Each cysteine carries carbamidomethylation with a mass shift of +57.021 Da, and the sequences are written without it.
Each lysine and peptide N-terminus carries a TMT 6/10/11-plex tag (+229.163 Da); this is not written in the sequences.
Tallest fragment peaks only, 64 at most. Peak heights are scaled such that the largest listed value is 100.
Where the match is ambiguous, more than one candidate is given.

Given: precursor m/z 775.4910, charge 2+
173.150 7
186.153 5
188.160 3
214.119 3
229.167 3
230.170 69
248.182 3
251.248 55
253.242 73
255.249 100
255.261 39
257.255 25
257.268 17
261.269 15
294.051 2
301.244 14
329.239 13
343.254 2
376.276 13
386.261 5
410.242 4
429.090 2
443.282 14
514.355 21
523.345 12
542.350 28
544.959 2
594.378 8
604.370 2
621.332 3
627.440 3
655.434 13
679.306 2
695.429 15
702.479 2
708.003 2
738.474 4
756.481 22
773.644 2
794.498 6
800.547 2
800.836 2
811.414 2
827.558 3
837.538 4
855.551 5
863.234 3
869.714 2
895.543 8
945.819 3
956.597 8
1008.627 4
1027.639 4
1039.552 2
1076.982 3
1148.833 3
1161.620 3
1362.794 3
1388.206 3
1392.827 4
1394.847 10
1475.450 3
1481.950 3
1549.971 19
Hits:
* VGGVLTVTAFK [99%]
Calculated monoisotopic mass: 1548.9645 Da
Precursor mass error: +1.9 ppm
Share of listed intensity explained: 43%
Bonds covered: 10 of 10
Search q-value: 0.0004
Taxon: Cyprinodon variegatus
Observed mass: 1548.967 Da
Order not fixed by the main ion series: none
Fragment annotation: 214.119 [GGV internal] | 230.170 [whole tag] | 301.244 [a1] | 329.239 [b1] | 376.276 [y1] | 386.261 [b2] | 443.282 [b3] | 514.355 [a4] | 523.345 [y2] | 542.350 [b4] | 594.378 [y3] | 627.440 [a5] | 655.434 [b5] | 695.429 [y4] | 738.474 [b6-H2O] | 756.481 [b6] | 794.498 [y5] | 827.558 [a7] | 837.538 [b7-H2O] | 855.551 [b7] | 895.543 [y6] | 956.597 [b8] | 1008.627 [y7] | 1027.639 [b9] | 1549.971 [precursor]

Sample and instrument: The sample was obtained from Cyprinodon variegatus. Liver proteins extracted in urea/thiourea/CHAPS by sonication, acetone precipitated, trypsin digested, TMT10-plex labelled, pooled, high-pH reversed-phase fractionated into 8 fractions; nanoLC (EASY-nLC) ESI-MS/MS on LTQ Orbitrap Elite. Experimental condition: run type: fraction series; material: liver; sex: male; TMT mix: 5 ethinyl estradiol 100 ng/L pools and 5 solvent control (DMSO) pools; time: 7 days exposure. The proteins were cleaved with trypsin. The measurements were made on LTQ Orbitrap Elite.